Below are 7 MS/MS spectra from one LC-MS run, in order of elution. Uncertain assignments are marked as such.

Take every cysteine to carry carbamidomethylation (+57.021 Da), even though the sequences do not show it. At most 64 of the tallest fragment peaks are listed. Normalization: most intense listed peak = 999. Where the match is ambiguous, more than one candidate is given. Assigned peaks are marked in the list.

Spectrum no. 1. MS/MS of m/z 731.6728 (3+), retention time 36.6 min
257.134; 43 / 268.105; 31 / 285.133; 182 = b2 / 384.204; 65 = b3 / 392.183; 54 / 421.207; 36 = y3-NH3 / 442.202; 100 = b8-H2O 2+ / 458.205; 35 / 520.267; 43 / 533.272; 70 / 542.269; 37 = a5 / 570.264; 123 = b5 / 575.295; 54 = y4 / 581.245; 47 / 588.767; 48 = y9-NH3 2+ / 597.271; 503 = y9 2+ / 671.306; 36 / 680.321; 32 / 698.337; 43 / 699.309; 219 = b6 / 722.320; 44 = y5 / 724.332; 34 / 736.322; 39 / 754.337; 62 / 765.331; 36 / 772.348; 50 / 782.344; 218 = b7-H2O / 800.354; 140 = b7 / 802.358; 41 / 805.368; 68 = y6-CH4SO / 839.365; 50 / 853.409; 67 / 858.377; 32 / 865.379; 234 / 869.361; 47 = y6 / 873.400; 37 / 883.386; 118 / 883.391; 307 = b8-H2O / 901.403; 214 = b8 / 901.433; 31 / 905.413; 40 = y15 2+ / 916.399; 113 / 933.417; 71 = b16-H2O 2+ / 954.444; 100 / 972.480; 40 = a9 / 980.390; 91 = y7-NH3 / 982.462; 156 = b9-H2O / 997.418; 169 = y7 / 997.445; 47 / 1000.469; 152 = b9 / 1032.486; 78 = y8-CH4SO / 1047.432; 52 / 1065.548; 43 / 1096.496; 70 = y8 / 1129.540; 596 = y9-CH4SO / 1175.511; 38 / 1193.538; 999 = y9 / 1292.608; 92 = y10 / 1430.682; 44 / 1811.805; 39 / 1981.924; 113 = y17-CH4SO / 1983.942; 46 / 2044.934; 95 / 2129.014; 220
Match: FHVDAETTVPVQM(ox)M(ox)HQYK (99%)

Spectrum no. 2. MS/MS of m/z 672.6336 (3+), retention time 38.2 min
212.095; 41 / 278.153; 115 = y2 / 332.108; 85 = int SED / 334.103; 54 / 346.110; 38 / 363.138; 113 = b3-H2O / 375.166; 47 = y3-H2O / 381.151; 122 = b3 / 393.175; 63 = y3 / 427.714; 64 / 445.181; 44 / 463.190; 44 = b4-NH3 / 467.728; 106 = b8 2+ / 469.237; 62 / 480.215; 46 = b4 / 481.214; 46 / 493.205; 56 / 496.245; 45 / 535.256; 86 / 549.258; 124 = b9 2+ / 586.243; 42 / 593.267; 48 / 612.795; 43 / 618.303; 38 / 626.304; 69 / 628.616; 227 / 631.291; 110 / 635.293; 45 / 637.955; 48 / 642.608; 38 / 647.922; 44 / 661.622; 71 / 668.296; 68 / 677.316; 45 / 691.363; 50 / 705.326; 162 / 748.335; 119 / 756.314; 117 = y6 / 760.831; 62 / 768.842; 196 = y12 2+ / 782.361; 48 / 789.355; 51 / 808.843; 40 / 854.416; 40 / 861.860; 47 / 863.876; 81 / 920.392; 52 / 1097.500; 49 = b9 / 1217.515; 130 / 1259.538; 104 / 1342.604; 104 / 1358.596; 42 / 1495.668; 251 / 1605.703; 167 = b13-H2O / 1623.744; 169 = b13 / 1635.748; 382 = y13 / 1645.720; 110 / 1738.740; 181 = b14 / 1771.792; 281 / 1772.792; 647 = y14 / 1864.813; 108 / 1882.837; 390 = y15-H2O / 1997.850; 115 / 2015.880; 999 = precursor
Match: DQHVSRPNYYFSEDMK (99%)

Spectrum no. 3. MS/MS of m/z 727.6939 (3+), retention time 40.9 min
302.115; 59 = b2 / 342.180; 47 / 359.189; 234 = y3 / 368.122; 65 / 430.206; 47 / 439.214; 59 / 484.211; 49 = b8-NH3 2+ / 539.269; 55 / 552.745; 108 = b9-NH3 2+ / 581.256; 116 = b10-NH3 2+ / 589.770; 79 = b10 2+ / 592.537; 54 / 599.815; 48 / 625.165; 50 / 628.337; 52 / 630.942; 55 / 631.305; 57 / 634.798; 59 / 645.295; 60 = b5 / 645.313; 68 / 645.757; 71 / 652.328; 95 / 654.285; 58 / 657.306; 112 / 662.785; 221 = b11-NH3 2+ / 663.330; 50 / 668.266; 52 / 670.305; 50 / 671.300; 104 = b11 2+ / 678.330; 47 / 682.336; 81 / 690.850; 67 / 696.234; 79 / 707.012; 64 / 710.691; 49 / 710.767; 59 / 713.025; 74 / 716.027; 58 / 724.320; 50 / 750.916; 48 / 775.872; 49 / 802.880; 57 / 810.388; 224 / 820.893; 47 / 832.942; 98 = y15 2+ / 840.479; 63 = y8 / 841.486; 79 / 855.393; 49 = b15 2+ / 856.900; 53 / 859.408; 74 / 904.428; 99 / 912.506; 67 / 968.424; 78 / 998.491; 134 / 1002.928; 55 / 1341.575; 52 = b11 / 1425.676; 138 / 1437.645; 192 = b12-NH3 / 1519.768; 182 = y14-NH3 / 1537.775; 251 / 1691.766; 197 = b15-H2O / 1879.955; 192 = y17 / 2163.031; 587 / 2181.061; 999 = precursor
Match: WDSQKPQNHGYIPSALPDK (90%)

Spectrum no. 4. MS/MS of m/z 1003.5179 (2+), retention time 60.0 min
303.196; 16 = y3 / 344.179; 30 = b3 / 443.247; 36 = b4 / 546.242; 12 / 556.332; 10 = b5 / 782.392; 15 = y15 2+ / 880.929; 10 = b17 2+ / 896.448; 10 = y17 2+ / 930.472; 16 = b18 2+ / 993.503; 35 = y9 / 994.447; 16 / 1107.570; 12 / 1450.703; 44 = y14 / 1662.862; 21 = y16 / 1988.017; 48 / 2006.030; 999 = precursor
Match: TIEVIGGTELHDAVMHGVK (90%)

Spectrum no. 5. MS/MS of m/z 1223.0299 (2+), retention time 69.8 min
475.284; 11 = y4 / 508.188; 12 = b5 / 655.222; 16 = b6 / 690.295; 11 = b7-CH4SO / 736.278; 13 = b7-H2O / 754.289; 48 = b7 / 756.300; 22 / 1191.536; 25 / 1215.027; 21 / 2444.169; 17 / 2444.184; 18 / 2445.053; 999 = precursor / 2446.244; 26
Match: M(ox)GTAMM(ox)VPTEDGDLDLTCTNLK (40%); or MGTAM(ox)M(ox)VPTEDGDLDLTCTNLK (15%); or none of these (45%)
The fragments leave the site open.

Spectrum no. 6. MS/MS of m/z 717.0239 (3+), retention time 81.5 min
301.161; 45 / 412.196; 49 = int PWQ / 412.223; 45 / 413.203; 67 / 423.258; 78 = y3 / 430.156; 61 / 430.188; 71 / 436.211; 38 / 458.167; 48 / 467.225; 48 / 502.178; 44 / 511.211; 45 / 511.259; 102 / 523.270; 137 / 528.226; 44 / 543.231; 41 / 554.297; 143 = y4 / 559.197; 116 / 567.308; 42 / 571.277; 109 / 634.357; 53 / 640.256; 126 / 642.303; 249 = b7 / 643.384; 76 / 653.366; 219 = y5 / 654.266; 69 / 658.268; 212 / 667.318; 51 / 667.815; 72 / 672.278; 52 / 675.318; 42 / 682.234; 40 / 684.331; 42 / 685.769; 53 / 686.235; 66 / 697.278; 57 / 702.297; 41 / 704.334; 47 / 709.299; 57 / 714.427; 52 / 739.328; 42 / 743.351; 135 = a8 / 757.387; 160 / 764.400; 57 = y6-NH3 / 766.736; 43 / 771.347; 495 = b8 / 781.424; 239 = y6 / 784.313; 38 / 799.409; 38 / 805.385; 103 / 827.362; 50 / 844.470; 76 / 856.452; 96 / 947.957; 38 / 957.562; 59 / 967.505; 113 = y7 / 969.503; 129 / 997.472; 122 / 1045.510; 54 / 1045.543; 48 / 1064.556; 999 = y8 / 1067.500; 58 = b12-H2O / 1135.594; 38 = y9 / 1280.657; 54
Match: IVGGDEAEVGSAPWQVMLYK (99%)

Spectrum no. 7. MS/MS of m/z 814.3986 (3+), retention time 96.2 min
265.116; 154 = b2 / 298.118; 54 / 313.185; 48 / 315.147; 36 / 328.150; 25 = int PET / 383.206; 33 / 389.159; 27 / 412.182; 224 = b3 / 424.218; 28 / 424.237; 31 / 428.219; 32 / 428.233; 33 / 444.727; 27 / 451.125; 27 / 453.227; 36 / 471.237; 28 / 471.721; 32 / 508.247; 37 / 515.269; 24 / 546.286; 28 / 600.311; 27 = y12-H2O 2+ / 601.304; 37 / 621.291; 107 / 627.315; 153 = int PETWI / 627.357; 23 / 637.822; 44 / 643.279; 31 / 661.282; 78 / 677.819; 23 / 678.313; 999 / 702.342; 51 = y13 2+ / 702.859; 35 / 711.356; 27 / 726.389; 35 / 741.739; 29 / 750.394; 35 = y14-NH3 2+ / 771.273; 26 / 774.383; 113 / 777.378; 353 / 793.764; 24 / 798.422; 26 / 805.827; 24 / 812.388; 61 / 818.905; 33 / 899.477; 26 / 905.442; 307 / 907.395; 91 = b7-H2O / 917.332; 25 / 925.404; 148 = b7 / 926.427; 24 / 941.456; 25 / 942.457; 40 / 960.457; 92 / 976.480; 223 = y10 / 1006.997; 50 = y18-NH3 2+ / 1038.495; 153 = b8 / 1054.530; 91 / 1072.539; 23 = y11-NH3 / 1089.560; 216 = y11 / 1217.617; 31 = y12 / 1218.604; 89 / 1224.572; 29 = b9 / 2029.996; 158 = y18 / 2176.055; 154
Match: TYFPETWIWQLSQVGNAGSTR (90%)

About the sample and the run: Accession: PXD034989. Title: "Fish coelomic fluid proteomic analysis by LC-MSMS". Digestion of the proteins employed trypsin. The data come from timsTOF Pro.